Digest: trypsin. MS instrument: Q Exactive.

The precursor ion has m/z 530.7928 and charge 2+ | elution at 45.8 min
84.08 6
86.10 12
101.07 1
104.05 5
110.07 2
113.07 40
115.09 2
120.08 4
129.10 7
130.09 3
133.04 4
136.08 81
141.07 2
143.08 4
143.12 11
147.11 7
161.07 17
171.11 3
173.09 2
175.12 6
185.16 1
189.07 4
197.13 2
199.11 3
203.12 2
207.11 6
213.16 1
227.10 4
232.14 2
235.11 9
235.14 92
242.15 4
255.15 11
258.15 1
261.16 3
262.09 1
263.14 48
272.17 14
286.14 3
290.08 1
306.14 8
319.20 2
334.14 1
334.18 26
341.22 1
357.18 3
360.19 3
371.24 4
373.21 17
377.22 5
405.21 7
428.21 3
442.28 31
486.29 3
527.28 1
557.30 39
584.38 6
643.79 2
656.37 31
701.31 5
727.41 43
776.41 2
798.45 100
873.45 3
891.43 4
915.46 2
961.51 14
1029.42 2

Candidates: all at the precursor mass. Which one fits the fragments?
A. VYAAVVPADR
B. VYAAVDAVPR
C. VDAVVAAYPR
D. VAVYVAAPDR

Option B. b and y ions matched in the spectrum: 9 for A, 12 for B, 4 for C and 3 for D.

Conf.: 0.99
Marked peaks:
115.09,AA-CO internal
136.08,Imm-Y
143.08,AA internal
143.12,AV-CO internal
171.11,AV internal
175.12,y1
197.13,VP internal
207.11,YA-CO internal
235.11,YA internal
235.14,a2
242.15,AAV internal
255.15,y2-NH3
263.14,b2
272.17,y2
286.14,AVD internal
306.14,YAA internal
334.18,b3
357.18,AAVD internal
371.24,y3
377.22,a4
405.21,b4
442.28,y4
557.30,y5
656.37,y6
727.41,y7
798.45,y8
961.51,y9